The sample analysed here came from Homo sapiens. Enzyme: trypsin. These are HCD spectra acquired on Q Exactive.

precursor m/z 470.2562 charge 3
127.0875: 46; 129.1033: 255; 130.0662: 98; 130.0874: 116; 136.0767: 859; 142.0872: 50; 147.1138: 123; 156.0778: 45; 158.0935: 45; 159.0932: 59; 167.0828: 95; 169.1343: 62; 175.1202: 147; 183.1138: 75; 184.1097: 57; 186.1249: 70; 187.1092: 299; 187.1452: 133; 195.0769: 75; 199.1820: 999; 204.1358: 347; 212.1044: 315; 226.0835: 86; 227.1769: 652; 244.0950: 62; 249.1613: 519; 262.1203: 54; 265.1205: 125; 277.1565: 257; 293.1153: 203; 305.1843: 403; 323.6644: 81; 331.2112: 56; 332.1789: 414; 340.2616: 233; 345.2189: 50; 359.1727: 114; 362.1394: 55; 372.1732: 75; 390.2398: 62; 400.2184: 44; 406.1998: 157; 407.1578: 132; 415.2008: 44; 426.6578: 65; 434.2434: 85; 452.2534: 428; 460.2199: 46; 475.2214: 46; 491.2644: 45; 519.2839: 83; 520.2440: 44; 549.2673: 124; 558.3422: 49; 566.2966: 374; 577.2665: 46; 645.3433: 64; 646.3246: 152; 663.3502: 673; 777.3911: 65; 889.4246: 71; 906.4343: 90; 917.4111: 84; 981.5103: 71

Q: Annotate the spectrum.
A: 129.1033 is y1-H2O, 130.0874 is y1-NH3, 136.0767 is imm(Y), 147.1138 is y1, 184.1097 is internal-NP-CO, 186.1249 is y2-H2O, 187.1092 is y2-NH3, 199.1820 is a2, 204.1358 is y2, 212.1044 is internal-NP, 226.0835 is internal-EN-H2O, 227.1769 is b2, 244.0950 is internal-EN, 249.1613 is internal-LY-CO, 262.1203 is internal-NF, 265.1205 is internal-YE-CO, 277.1565 is internal-LY, 293.1153 is internal-YE, 305.1843 is y3, 323.6644 is y6-NH3++, 332.1789 is y6++, 340.2616 is b3, 359.1727 is internal-PNF, 390.2398 is internal-ILY, 406.1998 is internal-LYE, 407.1578 is internal-YEN, 434.2434 is y4-H2O, 452.2534 is y4, 460.2199 is internal-PNFT, 519.2839 is internal-ILYE, 520.2440 is internal-LYEN, 549.2673 is y5-NH3, 566.2966 is y5, 645.3433 is y6-H2O, 646.3246 is y6-NH3, 663.3502 is y6, 777.3911 is y7, 906.4343 is y8

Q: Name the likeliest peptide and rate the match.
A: IILYENPNFTGK
Estimated probability: 99%